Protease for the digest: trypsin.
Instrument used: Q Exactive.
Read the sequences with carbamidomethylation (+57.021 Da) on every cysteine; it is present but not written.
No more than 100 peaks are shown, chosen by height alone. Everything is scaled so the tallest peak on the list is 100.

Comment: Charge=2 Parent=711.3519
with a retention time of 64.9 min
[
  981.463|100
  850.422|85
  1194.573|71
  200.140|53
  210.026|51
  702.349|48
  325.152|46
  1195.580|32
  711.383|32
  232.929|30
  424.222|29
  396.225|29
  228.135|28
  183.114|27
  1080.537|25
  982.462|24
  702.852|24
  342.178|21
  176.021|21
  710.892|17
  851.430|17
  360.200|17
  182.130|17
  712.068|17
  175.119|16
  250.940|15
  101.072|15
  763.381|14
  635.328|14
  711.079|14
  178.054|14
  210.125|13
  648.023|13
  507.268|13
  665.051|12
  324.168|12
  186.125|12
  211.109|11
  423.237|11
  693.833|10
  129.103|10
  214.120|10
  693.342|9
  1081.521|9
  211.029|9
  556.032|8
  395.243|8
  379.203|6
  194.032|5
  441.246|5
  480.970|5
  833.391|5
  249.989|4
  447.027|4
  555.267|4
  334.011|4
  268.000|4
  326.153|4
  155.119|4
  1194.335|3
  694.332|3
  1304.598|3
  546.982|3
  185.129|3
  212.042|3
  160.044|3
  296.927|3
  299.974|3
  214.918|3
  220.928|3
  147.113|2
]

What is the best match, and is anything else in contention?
{"QVNVMSQQFGQR": "very high"}

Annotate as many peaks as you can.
{"101.07": "a1", "175.12": "y1", "186.13": "internal VN-CO", "200.14": "a2", "210.13": "b2-H2O", "211.11": "b2-NH3", "214.12": "internal VN", "228.14": "b2", "324.17": "b3-H2O", "325.15": "b3-NH3", "326.15": "b3-NH3 isotope", "342.18": "b3", "360.20": "y3", "423.24": "b4-H2O", "424.22": "b4-NH3", "441.25": "b4", "507.27": "y4", "555.27": "b5-NH3", "635.33": "y5", "702.35": "p-H2O^2", "702.85": "p-H2O^2 isotope", "763.38": "y6", "833.39": "y7-NH3", "850.42": "y7", "851.43": "y7 isotope", "981.46": "y8", "982.46": "y8 isotope", "1080.54": "y9", "1194.57": "y10", "1195.58": "y10 isotope"}

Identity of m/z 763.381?
The ion y6 gives the peak at m/z 763.381; it corresponds to the last 6 residues (QQFGQR), charge 1+.